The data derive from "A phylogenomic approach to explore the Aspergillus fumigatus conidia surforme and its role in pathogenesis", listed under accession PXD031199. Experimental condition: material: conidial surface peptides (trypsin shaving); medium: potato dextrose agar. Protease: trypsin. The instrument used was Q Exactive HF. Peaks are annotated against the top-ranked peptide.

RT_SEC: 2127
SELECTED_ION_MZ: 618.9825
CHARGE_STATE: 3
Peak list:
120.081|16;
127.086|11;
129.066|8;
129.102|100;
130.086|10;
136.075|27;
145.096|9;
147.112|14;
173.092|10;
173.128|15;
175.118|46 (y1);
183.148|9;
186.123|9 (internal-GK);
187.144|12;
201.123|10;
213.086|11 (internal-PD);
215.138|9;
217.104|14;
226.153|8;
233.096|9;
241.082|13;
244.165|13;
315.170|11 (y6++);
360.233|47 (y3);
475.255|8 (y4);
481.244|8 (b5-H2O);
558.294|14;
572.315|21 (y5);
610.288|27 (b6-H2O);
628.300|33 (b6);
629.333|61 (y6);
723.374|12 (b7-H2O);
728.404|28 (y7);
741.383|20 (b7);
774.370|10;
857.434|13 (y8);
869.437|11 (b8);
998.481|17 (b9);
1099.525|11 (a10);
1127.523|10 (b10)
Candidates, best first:
* EGGRVEIQEEVGPDGKR | 99%
PTMs: none
Calculated monoisotopic mass: 1853.9232 Da
Matched intensity: 54%
Cleavages seen: 10 of 16
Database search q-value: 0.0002
Stretches of unproven order: E1-E6, G15-K16